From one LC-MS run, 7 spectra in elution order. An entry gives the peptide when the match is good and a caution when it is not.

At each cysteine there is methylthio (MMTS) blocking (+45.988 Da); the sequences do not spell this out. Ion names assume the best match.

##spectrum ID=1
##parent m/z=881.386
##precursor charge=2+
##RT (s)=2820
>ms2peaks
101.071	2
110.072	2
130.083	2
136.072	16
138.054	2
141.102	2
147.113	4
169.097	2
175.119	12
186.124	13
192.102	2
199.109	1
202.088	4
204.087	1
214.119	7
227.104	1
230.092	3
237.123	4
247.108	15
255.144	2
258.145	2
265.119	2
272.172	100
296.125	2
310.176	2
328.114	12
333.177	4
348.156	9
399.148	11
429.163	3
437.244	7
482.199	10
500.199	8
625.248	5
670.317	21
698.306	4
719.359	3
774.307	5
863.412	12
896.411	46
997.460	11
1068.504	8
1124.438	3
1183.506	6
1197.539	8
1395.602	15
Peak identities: 175.119: y1 +R | 272.172: y2 +P | 670.317: y6 | 896.411: y8 +PE | 997.460: y9 +T | 1068.504: y10 +A | 1395.602: y13 +PDD | 698.306: y13++ | 265.119: b2 +YT | 255.144: y2-NH3 | 247.108: b2-H2O | 348.156: b3-H2O | 237.123: a2 | 199.109: internal-TP | 227.104: internal-PE | 328.114: internal-PDD | 429.163: internal-TPDD | 500.199: internal-PDDAT | 625.248: internal-PEPGED
Proposed sequence: YTTPDDATPEPGEDPR selected as M+1
Certainty: 0.99
Modified residues: none
Theoretical neutral mass: 1759.7537 Da
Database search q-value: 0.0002

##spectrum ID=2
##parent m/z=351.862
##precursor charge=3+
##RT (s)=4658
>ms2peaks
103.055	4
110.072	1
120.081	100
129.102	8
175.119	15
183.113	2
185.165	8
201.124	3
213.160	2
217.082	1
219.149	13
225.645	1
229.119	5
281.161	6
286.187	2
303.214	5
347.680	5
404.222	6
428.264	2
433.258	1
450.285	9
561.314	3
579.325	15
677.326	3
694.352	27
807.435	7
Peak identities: 175.119: y1 +R | 303.214: y2 +K | 450.285: y3 +F | 225.645: y3++ | 579.325: y4 +E | 694.352: y5 +D | 347.680: y5++ | 807.435: y6 +L | 404.222: y6++ | 286.187: y2-NH3 | 433.258: y3-NH3 | 561.314: y4-H2O | 281.161: y4-H2O++ | 677.326: y5-NH3 | 219.149: a2 | 185.165: internal-VL-CO | 201.124: internal-LD-CO | 213.160: internal-VL | 229.119: internal-LD | 120.081: imm. F
Proposed sequence: FVLDEFKR
Certainty: 0.99
Modified residues: none
Theoretical neutral mass: 1052.5655 Da
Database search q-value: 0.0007

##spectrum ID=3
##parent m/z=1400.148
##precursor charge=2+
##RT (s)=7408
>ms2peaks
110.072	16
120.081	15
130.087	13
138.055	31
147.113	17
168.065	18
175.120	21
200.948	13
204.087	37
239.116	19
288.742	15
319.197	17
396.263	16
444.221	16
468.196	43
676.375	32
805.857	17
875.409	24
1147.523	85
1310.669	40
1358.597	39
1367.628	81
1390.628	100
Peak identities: 147.113: y1 +K | 319.197: y3 +TA | 468.196: y4 +C | 875.409: y7 +FFI | 1147.523: y10 +GSQ | 239.116: b2 +HT | 676.375: b7 | 130.087: y1-NH3 | 1390.628: precursor-NH3++ | 110.072: imm. H | 120.081: imm. F
Proposed sequence: HTGPGILSM[Oxidation]ANAGPNTN[Deamidated]GSQFFICTAK selected as M+2
Certainty: 0.80

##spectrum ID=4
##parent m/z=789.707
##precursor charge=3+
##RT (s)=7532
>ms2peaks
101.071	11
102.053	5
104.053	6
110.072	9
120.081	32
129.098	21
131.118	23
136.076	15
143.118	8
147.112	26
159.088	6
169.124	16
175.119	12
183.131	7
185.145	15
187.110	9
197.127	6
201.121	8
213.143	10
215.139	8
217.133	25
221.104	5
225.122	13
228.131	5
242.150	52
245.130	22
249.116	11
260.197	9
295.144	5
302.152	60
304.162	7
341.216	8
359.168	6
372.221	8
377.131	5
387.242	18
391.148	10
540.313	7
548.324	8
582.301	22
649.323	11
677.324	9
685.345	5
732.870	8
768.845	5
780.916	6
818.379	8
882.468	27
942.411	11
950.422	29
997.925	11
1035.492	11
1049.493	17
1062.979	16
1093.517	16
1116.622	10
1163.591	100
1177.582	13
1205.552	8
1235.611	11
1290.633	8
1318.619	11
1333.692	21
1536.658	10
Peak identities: 175.119: y1 +R | 304.162: y2 +E | 677.324: y5 +MLE | 950.422: y8 +GTD | 1049.493: y9 +V | 1177.582: y10 +K | 768.845: y13++ +EDD | 818.379: y14++ +V | 942.411: y16++ +CV | 1062.979: y18++ +IQ | 242.150: b2 +LQ | 997.925: y17-NH3++ | 225.122: b2-NH3 | 377.131: internal-QCV | 391.148: internal-IQC | 101.071: imm. Q | 104.053: imm. M
Proposed sequence: LQIQCVVEDDKVGTDMLEER selected as M+1
Certainty: 0.99
Modified residues: only the fixed ones
Theoretical neutral mass: 2365.0964 Da
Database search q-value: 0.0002

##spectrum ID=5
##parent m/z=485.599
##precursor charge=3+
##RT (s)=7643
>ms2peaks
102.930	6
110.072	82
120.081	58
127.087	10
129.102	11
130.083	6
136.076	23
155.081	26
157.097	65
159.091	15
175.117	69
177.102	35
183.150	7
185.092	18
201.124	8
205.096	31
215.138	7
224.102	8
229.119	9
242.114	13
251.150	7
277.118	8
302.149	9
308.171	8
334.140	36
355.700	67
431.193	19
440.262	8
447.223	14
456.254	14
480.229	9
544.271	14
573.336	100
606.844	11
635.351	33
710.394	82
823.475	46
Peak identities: 175.117: y1 +R | 573.336: y5 | 710.394: y6 +H | 355.700: y6++ | 823.475: y7 +I | 606.844: y10++ +FEI | 635.351: y11++ +G | 456.254: y12+++ +P | 185.092: b2 +SP | 242.114: b3 +G | 224.102: b3-H2O | 157.097: a2 | 127.087: internal-PG-CO | 155.081: internal-PG | 177.102: internal-GF-CO | 201.124: internal-LD-CO | 205.096: internal-GF | 229.119: internal-LD | 251.150: internal-IH | 277.118: internal-FE | 302.149: internal-PGF | 308.171: internal-IHG | 334.140: internal-GFE | 431.193: internal-PGFE | 447.223: internal-GFEI | 110.072: imm. H | 120.081: imm. F
Proposed sequence: SPGFEIIHGLLDR selected as M+1
Certainty: 0.99
Modified residues: none
Theoretical neutral mass: 1452.7725 Da
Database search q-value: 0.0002
Protein match: Phenylalanine--tRNA ligase beta subunit (FARSB, Q5ZJ61)
Residues: 506-518

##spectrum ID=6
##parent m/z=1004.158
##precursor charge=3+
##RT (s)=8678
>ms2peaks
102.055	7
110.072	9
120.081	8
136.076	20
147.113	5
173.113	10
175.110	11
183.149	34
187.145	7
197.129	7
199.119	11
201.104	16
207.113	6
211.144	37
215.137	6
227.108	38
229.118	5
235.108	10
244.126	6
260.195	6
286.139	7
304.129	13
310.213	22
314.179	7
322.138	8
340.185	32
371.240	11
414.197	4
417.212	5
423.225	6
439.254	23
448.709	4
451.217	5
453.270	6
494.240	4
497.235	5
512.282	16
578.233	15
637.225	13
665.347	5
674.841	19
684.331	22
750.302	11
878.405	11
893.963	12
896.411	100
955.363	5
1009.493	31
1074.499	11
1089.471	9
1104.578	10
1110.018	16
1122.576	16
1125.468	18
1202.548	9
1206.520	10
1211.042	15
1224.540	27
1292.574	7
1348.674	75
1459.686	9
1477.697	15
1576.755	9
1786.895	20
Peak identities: 147.113: y1 +K | 260.195: y2 +L | 512.282: y4 +HD | 684.331: y6 +GD | 896.411: y8 +PD | 448.709: y8++ | 1009.493: y9 +L | 1122.576: y10 +I | 1348.674: y12 +PE | 674.841: y12++ | 893.963: y16++ | 235.108: b2 +YA | 322.138: b3 +S | 955.363: b8 | 1125.468: b10 +GI | 1224.540: b11 +V | 878.405: y8-H2O | 1104.578: y10-H2O | 304.129: b3-H2O | 417.212: b4-H2O | 1206.520: b11-H2O | 207.113: a2 | 183.149: internal-PI-CO | 197.129: internal-VP | 211.144: internal-PI | 229.118: internal-VE | 286.139: internal-N[Deamidated]GI | 310.213: internal-IVP | 340.185: internal-PEI | 414.197: internal-QN[Deamidated]GI | 439.254: internal-PIVE | 453.270: internal-PEIL | 665.347: internal-PIVEPE | 102.055: imm. E | 110.072: imm. H | 136.076: imm. Y
Proposed sequence: YASICQQN[Deamidated]GIVPIVEPEILPDGDHDLK
Certainty: 0.98
Modified residues: deamidation on N8
Theoretical neutral mass: 3009.4464 Da

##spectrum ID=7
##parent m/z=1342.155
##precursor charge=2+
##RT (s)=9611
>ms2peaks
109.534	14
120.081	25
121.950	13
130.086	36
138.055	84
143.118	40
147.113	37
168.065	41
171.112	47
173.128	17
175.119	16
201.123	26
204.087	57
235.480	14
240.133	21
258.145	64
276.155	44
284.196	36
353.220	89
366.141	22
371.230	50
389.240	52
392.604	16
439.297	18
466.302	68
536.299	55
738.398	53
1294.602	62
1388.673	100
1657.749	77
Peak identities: 147.113: y1 +K | 276.155: y2 +E | 389.240: y3 +L | 536.299: y4 +F | 738.398: y6 +TT | 1294.602: y12 | 171.112: b2 +GI | 284.196: b3 +I | 371.230: b4 +S | 1388.673: b12 | 130.086: y1-NH3 | 258.145: y2-H2O | 353.220: b4-H2O | 466.302: b5-H2O | 143.118: a2 | 173.128: internal-IS-CO | 201.123: internal-IS | 120.081: imm. F
Proposed sequence: GIISILDEECLRPGDATDTTFLEK selected as M+1
Certainty: 0.90
Modified residues: only the fixed ones
Theoretical neutral mass: 2681.2928 Da
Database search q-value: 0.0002
Protein match: Unconventional myosin-Ic (MYO1C, Q5ZLA6)
Residues: 454-477

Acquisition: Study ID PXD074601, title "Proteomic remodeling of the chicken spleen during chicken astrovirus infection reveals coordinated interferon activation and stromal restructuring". Sample from Gallus gallus. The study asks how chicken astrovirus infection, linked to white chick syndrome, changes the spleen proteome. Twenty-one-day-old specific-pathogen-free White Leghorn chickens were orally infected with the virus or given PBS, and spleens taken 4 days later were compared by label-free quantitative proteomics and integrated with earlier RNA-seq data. Spleen homogenized in SDS buffer, FASP digestion with trypsin/LysC after TCEP reduction and MMTS alkylation; nanoAcquity UPLC RP-18 160 min gradient, Q Exactive, data-dependent top-12 MS/MS, label-free quantification. Sample details: strain: specific-pathogen-free White Leghorn; material: spleen; time: 4 days post-infection. Digestion protease: trypsin. The instrument in this experiment was Q Exactive.